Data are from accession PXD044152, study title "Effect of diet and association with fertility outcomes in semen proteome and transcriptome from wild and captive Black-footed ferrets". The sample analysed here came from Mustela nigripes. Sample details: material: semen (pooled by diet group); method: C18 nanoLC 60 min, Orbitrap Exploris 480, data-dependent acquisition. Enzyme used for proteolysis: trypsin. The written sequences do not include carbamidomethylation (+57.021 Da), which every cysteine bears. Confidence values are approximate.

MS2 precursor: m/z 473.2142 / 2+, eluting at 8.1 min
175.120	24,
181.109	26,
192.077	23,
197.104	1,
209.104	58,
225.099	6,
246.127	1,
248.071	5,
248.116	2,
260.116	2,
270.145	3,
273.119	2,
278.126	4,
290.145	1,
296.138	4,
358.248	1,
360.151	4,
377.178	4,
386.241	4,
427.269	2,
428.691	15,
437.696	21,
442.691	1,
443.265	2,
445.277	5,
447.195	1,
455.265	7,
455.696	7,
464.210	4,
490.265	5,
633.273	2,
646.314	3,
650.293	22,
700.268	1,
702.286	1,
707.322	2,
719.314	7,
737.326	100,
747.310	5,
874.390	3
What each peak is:
mz,ion
175.120,y1
290.145,y2
377.178,y3
490.265,y4
650.293,y5
737.326,y6
874.390,y7
437.696,y7 2+
209.104,b2
296.138,b3
273.119,y2-NH3
360.151,y3-NH3
633.273,y5-NH3
719.314,y6-H2O
428.691,y7-H2O 2+
278.126,b3-H2O
181.109,a2
464.210,p-H2O 2+
197.104,internal HS-CO
225.099,internal HS
248.071,internal SC
Top candidate: AHSCLSDR
ID confidence: 99%
Modified residues: only the fixed ones; Elemental formula: C36H60N14O14S; Matched intensity: 81%; Neutral mass: 944.414 Da